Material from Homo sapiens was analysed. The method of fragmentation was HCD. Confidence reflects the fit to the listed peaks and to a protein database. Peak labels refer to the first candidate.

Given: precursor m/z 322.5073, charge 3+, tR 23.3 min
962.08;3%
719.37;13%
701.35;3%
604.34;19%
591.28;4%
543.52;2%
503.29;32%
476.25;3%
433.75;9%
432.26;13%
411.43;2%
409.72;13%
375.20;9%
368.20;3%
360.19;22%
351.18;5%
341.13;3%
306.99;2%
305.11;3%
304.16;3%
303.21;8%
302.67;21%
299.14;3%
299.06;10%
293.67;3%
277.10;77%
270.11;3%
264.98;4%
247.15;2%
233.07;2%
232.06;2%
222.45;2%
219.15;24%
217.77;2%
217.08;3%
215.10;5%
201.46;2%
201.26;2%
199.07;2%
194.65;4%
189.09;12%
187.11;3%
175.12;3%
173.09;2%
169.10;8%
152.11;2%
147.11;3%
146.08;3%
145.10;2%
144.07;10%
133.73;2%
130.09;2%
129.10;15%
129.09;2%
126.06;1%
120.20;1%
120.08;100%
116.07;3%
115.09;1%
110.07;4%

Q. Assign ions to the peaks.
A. 120.08 [imm F], 129.10 [y1-H2O], 130.09 [y1-NH3], 145.10 [TA-CO internal], 147.11 [y1], 152.11 [y2++], 173.09 [TA internal], 187.11 [VD-CO internal], 189.09 [DT-CO internal], 199.07 [DT-H2O internal], 215.10 [VD internal], 217.08 [DT internal], 219.15 [a2], 247.15 [b2], 293.67 [y5-H2O++], 302.67 [y5++], 303.21 [y2], 351.18 [y6-H2O++], 360.19 [y6++], 409.72 [y7++], 432.26 [y3], 503.29 [y4], 604.34 [y5], 701.35 [y6-H2O], 719.37 [y6]

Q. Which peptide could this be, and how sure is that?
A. FVDTAQ[Deamidated]RK
Conf.: 99%
Other candidates: nothing close

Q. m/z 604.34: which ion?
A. Peak at m/z 604.34, assigned y5: the last 5 residues (TAQRK), charge 1+.

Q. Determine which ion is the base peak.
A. Peak at m/z 120.08, assigned imm F: the immonium ion of phenylalanine.